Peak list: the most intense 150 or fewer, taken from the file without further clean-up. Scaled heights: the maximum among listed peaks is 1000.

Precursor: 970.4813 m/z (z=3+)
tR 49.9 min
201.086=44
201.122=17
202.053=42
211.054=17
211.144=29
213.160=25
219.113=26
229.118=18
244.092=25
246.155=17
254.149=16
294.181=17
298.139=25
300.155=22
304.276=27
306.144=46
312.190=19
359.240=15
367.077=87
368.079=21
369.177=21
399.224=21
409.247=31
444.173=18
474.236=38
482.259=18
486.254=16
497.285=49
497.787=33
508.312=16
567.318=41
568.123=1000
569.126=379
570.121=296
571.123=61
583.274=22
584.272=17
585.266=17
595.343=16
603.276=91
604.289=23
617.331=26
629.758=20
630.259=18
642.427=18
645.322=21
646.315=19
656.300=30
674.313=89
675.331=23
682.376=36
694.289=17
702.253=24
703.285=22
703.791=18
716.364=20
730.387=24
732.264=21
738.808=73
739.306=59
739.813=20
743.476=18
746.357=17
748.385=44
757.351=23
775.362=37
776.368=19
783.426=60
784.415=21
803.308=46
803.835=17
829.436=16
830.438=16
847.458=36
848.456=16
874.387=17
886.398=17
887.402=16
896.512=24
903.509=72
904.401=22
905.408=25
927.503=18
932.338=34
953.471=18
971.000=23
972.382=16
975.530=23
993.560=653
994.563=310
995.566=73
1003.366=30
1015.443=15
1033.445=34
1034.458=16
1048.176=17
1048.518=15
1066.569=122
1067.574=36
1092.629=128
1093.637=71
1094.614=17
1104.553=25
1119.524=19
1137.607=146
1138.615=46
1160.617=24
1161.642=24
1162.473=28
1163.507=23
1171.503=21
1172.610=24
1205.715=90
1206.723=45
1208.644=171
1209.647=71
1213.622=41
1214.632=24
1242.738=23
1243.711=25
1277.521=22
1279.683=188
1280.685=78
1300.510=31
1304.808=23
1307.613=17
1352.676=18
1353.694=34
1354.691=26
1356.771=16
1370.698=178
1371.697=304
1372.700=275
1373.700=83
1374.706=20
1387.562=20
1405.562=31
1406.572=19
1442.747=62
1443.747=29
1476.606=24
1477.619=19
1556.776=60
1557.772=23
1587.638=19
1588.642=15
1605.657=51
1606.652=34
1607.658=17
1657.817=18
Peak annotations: 409.247 y3+ +YVK, 508.312 y4+ +V, 595.343 y5+ +S, 682.376 y6+ +S, 783.426 y7+ +T, 896.512 y8+ +L, 993.560 y9+ +P, 497.285 y9++, 1092.629 y10+ +V, 1205.715 y11+ +L, 219.113 b2+ +FA, 306.144 b3+ +S, 474.236 b5+ +PA, 603.276 b6+ +E, 674.313 b7+ +A, 775.362 b8+ +T, 904.401 b9+ +E, 1033.445 b10+ +E, 1277.521 b12+ +ED, 1405.562 b13+ +Q, 1476.606 b14+ +A, 1605.657 b15+ +E, 585.266 b6-H2O+, 656.300 b7-H2O+, 757.351 b8-H2O+, 886.398 b9-H2O+, 1015.443 b10-H2O+, 1387.562 b13-H2O+, 1587.638 b15-H2O+, 646.315 a7+, 294.181 PLT-H2O internal, 298.139 PAE internal, 300.155 AEV internal, 312.190 PLT internal, 369.177 PAEA internal, 399.224 PLTS internal, 444.173 EDQA internal, 486.254 PLTSS internal, 497.787 y9++ iso1, 776.368 b8+ iso1, 887.402 b9-H2O+ iso1, 905.408 b9+ iso1, 994.563 y9+ iso1, 995.566 y9+ iso2, 1093.637 y10+ iso1, 1206.723 y11+ iso1, 1406.572 b13+ iso1, 1477.619 b14+ iso1, 1588.642 b15-H2O+ iso1, 1606.652 b15+ iso1, 1607.658 b15+ iso2
Rank 1: FASPAEATEEEDQAEVLVPLTSSVYVK
Assignment confidence: high, 99%
Modified residues: none | Formula: C129H201N29O47 | Mass error: -0.3 ppm | Share of listed intensity explained: 32% | Bond coverage: 21 of 26 | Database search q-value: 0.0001 | Taxon: Toxoplasma gondii | Precursor neutral mass: 2908.422 Da | Order taken from the database: F1-A2, P4-A5, E11-D12, Y25-K27
Probably co-isolated: IGLTNYAAAYC[+57.0215]TGLLLAR (2+), giving 246.155 y2+, 359.240 y3+, 642.427 y6+, 743.476 y7+, 903.509 y8+, 1066.569 y9+, 1137.607 y10+, 1208.644 y11+, 1279.683 y12+, 1442.747 y13+

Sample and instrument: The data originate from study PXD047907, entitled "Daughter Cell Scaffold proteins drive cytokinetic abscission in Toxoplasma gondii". Species of origin: Toxoplasma gondii GT1. Recorded for this sample: material: tachyzoites. The digestion used trypsin. MS/MS acquired on Q Exactive.